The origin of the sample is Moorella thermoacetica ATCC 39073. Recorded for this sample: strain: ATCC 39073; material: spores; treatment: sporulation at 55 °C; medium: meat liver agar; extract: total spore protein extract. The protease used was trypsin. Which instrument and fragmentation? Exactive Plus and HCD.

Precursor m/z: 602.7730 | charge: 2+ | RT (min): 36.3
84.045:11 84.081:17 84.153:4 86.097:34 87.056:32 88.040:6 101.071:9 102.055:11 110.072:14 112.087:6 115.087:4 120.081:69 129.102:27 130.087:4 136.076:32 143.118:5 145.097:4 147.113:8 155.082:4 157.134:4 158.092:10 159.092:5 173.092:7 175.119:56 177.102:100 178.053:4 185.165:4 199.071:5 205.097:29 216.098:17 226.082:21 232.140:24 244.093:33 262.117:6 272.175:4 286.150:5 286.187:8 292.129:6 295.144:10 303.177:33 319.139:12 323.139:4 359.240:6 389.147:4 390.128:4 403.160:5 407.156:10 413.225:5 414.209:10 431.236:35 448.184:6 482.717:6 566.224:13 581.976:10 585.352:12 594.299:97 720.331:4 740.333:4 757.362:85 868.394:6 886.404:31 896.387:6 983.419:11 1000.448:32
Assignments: 177.102 -> a(2); 594.299 -> y(5); 757.362 -> y(6); 120.081 -> imm(F); 175.119 -> y(1); 431.236 -> y(4); 244.093 -> int. NE; 303.177 -> y(3); 87.056 -> imm(N); 136.076 -> imm(Y); 1000.448 -> y(8); 886.404 -> y(7); 205.097 -> b(2); 232.140 -> y(2); 226.082 -> int. NE-H2O; 216.098 -> int. NE-CO; 319.139 -> b(3); 102.055 -> imm(E); 84.045 -> imm(E-H2O); 983.419 -> y(8)-NH3; 414.209 -> y(4)-NH3; 407.156 -> int. NEY; 158.092 -> y(1)-NH3; 101.071 -> imm(Q); 262.117 -> int. FN; 112.087 -> imm(R-NH3); 292.129 -> int. YQ; 448.184 -> b(4); 868.394 -> y(7)-H2O; 286.150 -> y(3)-NH3; 413.225 -> y(4)-H2O; 740.333 -> y(6)-NH3; 389.147 -> int. NEY-H2O
Peptide call: GFNEYYQAGR, probability 99%
Modified residues: none
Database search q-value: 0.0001